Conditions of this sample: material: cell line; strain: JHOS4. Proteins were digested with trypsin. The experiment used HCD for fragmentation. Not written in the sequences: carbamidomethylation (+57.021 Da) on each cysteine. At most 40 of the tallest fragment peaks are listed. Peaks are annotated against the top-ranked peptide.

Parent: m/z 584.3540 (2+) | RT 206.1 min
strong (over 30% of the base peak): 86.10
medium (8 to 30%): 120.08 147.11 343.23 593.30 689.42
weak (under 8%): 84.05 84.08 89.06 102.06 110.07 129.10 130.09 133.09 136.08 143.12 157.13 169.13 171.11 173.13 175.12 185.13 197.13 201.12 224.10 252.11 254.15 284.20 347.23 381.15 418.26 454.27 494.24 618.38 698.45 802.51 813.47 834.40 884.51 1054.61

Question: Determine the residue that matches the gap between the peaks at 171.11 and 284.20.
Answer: The gap is 113.09, which matches leucine or isoleucine (L/I), residue mass 113.08.

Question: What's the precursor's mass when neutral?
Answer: 1166.693 Da [(m/z − 1.00728) × 2].

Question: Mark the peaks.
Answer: y1+ = 147.11, y3+ = 343.23, y6+ = 698.45, y7+ = 813.47, y8+ = 884.51, y10+ = 1054.61, b2+ = 171.11, b3+ = 284.20, y1-H2O+ = 129.10, y1-NH3+ = 130.09, y4-H2O+ = 454.27, a2+ = 143.12, int. LA-CO = 157.13, int. PV-CO = 169.13, int. LA = 185.13, int. PV = 197.13, imm(E-H2O) = 84.05, imm(K-NH3) = 84.08, imm(L/I) = 86.10, imm(E) = 102.06

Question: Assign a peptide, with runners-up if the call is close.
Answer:
  LGLADLLEPVK (confidence 0.99)

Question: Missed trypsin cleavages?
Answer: The peptide contains none.

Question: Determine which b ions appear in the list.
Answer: b2 and b3.

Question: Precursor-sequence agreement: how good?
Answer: The computed m/z is 584.3528; the error is therefore +2.0 ppm.